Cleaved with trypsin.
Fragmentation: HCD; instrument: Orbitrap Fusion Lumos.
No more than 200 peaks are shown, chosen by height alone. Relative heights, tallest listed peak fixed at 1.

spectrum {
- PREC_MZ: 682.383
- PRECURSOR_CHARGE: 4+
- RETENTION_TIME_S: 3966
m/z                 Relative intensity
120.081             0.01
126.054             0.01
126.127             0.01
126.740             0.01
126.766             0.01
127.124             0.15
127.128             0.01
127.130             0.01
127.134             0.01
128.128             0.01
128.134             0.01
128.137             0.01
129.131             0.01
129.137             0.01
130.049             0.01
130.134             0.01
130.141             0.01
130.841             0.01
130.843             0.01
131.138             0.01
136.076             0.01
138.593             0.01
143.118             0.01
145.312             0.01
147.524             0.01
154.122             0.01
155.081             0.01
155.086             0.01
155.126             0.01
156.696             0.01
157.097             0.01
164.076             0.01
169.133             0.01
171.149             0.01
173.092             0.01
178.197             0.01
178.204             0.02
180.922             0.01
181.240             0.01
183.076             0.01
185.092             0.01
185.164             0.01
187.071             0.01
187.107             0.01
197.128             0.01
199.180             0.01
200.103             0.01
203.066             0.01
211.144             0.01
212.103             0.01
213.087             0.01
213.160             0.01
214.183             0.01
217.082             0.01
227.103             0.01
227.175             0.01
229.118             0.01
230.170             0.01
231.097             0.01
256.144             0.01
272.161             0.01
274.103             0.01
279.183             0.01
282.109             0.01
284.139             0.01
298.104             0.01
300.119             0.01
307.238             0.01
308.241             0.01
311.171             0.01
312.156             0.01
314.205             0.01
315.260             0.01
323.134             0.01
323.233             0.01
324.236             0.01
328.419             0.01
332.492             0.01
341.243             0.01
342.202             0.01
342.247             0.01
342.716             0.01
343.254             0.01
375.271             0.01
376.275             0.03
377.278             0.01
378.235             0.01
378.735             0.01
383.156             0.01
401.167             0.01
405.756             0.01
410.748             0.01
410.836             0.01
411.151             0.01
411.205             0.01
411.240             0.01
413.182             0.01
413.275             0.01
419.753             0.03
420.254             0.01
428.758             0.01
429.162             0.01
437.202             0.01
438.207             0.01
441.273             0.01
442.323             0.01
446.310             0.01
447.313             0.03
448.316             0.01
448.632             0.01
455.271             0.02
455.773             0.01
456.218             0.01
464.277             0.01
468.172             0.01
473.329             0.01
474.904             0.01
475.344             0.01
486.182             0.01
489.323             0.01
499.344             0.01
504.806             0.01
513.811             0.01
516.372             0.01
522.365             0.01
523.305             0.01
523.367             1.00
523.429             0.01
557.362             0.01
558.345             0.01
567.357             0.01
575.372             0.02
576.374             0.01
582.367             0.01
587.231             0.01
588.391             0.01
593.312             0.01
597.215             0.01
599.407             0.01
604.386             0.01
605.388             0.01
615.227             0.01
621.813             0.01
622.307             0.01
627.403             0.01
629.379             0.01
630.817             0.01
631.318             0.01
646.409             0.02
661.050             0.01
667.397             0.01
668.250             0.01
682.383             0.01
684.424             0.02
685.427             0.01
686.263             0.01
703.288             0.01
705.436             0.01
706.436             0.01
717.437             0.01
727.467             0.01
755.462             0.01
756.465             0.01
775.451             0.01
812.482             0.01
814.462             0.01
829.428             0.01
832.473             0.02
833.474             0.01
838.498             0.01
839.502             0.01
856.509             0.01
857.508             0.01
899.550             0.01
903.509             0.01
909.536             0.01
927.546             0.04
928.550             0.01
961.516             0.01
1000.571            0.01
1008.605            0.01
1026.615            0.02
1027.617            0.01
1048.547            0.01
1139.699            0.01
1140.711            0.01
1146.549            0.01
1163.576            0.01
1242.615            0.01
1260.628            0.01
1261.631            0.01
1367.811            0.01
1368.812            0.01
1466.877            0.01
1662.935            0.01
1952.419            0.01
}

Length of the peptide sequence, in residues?
Length: 23 residues.

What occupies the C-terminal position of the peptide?
Lysine, K.

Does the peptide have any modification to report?
Yes, this peptide has a TMT 6/10/11-plex tag on the N-terminus and a TMT 6/10/11-plex tag on K23.

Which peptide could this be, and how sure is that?
[TMT6plex]-LVGQGATAVLLDVPDSEGEAQAK[TMT6plex]
Estimated confidence: 0.99

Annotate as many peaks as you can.
reporter 126.127, reporter 127.124, reporter 127.128, reporter 127.130, reporter 127.134, reporter 128.128, reporter 128.134, reporter 128.137, reporter 129.131, reporter 129.137, reporter 130.134, reporter 130.141, reporter 131.138, intact tag 230.170, a1 315.260, b1 343.254, y1 376.275, y1 isotope 377.278, b2 442.323, y2 447.313, y2 isotope 448.316, b3 499.344, y3-H2O 557.362, y3-NH3 558.345, y3 575.372, y3 isotope 576.374, a4 599.407, y10-H2O(2+) 621.813, y10-NH3(2+) 622.307, b4 627.403, y4-NH3 629.379, y10(2+) 630.817, y10(2+) isotope 631.318, y4 646.409, b5-NH3 667.397, precursor(4+) 682.383, b5 684.424, b5 isotope 685.427, a6 727.467, b6 755.462, b6 isotope 756.465, y5 775.451, y6-H2O 814.462, y6 832.473, y6 isotope 833.474, b7-H2O 838.498, b7-H2O isotope 839.502, b7 856.509, b7 isotope 857.508, a8 899.550, b8-H2O 909.536, b8 927.546, b8 isotope 928.550, y7 961.516, b9-H2O 1008.605, b9 1026.615, b9 isotope 1027.617, y8 1048.547, b10 1139.699, b10 isotope 1140.711, y9-NH3 1146.549, y9 1163.576, y10-H2O 1242.615, y10 1260.628, y10 isotope 1261.631, b12 1367.811, b12 isotope 1368.812, b13 1466.877